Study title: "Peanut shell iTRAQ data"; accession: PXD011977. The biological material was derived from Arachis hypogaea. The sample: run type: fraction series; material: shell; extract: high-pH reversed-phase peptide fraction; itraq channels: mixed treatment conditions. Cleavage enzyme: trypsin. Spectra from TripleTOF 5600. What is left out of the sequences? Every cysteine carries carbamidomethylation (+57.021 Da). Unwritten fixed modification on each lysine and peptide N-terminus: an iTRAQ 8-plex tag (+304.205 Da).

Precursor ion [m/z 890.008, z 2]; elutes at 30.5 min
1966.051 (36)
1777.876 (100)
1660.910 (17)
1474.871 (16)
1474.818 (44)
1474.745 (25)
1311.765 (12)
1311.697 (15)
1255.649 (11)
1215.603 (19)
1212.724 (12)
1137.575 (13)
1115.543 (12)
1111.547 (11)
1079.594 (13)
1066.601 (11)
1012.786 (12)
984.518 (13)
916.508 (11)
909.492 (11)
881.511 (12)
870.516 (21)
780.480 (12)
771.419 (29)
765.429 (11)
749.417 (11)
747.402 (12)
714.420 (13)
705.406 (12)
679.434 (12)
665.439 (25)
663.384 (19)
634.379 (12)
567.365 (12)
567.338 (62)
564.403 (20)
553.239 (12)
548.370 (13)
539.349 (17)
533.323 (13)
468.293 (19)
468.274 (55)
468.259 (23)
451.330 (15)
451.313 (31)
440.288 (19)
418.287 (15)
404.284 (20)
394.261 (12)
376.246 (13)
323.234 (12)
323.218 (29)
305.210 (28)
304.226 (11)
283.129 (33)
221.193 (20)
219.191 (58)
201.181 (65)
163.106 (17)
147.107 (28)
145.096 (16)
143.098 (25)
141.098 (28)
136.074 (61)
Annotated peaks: 136.074 Y immonium; 305.210 tag ion; 440.288 a1; 451.313 y1; 468.274 b1; 539.349 a2; 564.403 y2; 567.338 b2; 665.439 y3; 714.420 b3; 771.419 b4; 780.480 y4; 870.516 b5; 881.511 precursor-NH3++; 1215.603 b8; 1311.765 y9
Peptide: YVFGVEDTLK, probability 99%
Modifications: only the fixed ones
Chemical formula: C69[13C]14H131N17[15N]2O23
Calculated monoisotopic mass: 1778.0076 Da
Bonds covered: 9 of 9
Measured neutral mass: 1778.001 Da